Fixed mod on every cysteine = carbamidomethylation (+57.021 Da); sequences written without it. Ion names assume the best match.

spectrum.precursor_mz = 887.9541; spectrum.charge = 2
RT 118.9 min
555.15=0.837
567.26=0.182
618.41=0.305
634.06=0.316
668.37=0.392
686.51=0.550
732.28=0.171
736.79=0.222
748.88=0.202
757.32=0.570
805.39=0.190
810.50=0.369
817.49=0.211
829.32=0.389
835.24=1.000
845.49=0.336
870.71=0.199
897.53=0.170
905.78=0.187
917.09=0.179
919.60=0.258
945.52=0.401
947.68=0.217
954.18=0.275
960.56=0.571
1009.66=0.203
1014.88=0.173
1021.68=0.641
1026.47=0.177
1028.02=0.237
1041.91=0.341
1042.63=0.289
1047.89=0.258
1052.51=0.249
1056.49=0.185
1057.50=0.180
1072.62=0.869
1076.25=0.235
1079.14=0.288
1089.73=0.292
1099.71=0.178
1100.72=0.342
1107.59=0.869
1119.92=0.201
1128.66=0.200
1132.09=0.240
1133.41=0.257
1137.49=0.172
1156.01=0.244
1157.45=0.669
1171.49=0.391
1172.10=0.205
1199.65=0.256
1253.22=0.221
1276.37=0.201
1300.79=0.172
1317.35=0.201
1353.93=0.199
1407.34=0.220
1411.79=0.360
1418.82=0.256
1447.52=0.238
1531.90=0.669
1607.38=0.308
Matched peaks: 845.49: y7, 960.56: y8 +D, 1107.59: y9 +F, 817.49: y14++, 668.37: b6, 1418.82: b12, 1531.90: b13 +L
Best candidate: [+27.9949]-IEGNLIFDPNNYLPK
Confidence: 90%
Other candidates: none in contention
PTMs: formylation on the N-terminus | Formula: C82H123N19O25 | Calculated mass: 1773.8938 Da | Error: -0.1 ppm | Intensity explained: 16% | Bond coverage: 6 of 14 | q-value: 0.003 | Source protein: Apolipoprotein B-100 (APOB, P04114) | Protein positions: 655-669 | Protein's organism: Homo sapiens | Order not fixed by the main ion series: E2-I6, P9-Y12, P14-K15

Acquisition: The sample material stems from Homo sapiens. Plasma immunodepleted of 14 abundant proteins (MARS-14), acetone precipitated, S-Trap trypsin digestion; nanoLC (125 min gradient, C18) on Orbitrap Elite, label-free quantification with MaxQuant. Recorded for this sample: material: blood plasma, immunodepleted of 14 abundant proteins. Digestion protease: trypsin. The peptide ions were fragmented by CID; the mass spectrometer was LTQ Orbitrap Elite. The fragment scans are low resolution (about ±0.5 m/z).